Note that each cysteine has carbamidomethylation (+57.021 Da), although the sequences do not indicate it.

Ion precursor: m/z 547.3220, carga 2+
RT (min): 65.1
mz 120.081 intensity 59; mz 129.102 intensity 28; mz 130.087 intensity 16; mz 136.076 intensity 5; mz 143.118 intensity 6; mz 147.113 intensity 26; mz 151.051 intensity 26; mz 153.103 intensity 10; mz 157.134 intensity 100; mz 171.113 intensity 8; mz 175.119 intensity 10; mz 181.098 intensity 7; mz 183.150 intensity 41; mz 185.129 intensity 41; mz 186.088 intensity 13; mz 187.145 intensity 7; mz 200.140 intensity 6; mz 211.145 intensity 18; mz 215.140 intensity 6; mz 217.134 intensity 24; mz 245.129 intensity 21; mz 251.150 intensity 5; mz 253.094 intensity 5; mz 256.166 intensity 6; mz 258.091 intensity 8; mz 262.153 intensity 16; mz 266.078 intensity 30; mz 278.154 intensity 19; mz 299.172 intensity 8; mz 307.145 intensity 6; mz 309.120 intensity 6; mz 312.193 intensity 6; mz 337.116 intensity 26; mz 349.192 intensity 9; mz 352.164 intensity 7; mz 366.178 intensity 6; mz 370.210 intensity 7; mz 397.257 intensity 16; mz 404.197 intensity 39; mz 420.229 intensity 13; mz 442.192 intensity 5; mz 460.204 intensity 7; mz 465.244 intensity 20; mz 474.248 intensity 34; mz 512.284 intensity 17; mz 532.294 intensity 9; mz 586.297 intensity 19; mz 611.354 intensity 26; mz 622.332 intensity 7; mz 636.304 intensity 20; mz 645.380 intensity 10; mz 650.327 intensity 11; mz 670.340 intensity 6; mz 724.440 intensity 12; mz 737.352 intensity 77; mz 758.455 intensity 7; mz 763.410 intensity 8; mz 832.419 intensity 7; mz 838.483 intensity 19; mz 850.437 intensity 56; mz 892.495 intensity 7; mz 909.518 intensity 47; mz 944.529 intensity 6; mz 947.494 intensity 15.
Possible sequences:
* AIANIVDHLK	0.99
Modifications: none; Chemical formula: C49H84N14O14; Calculated mass: 1092.6291 Da; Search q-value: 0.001; Precursor neutral mass: 1092.629 Da; Residues whose order the peaks leave open: A1-I2, H8-L9
Peak annotations: [(129.102, "y1-H2O"), (130.087, "y1-NH3"), (147.113, "y1"), (157.134, "a2"), (185.129, "b2"), (256.166, "b3"), (299.172, "int. IAN"), (352.164, "int. VDH"), (366.178, "int. DHL"), (370.210, "b4"), (397.257, "y3"), (465.244, "int. IVDH"), (512.284, "y4"), (611.354, "y5"), (724.440, "y6"), (838.483, "y7"), (892.495, "y8-NH3"), (909.518, "y8")]
Looks chimeric with: FPLTSEAAMK (2+), giving b2 245.129, y2 278.154, y3 349.192, y4 420.229, y6 636.304, y7 737.352, y8 850.437, y9 947.494

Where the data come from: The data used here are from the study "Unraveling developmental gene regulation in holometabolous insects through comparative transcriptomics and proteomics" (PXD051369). Sample organism: Bombyx mori. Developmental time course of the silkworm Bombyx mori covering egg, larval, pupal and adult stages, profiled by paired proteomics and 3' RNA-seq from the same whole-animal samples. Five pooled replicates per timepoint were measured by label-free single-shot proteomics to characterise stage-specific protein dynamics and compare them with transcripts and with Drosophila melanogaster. Conditions of this sample: material: whole animal; time: pupa, day 3 post-pupation; stage: pupa. The protein sample was treated with trypsin for digestion. Run on Orbitrap Exploris 480, fragmented with HCD.